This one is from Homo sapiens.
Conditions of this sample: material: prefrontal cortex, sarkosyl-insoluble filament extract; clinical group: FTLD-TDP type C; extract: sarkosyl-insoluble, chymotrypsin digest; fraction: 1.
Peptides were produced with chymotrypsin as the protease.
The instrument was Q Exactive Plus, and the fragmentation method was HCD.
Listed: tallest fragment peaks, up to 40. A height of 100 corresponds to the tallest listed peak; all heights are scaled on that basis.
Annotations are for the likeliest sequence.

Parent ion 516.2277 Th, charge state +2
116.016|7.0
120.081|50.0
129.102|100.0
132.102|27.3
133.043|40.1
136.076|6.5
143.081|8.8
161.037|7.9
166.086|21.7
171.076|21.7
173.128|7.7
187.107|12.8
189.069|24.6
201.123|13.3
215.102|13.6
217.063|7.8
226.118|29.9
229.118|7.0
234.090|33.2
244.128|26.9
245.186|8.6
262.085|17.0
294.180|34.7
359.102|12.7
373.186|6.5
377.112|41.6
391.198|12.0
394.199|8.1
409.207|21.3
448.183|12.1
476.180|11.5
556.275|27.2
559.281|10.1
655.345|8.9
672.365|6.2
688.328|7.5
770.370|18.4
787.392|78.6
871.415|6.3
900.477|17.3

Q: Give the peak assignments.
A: 166.086 y1; 294.180 y2; 409.207 y3; 556.275 y4; 655.345 y5; 770.370 y6; 871.415 y7; 262.085 b2; 377.112 b3; 476.180 b4; 391.198 y3-H2O; 359.102 b3-H2O; 133.043 a1; 234.090 a2; 448.183 a4; 187.107 int(DV-CO); 215.102 int(DV); 244.128 int(DK); 120.081 immonium F

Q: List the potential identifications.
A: C[Carbamidomethyl]TDVFDKF
Assignment confidence: 99%
Next best: nothing close

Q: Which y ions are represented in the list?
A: y1, y2, y3, y4, y5, y6 and y7.

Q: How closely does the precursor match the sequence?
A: m/z calculated: 516.2288. Resulting error: -2.1 ppm.

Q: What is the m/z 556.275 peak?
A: m/z 556.275 is y4: the last 4 residues (FDKF), charge 1+.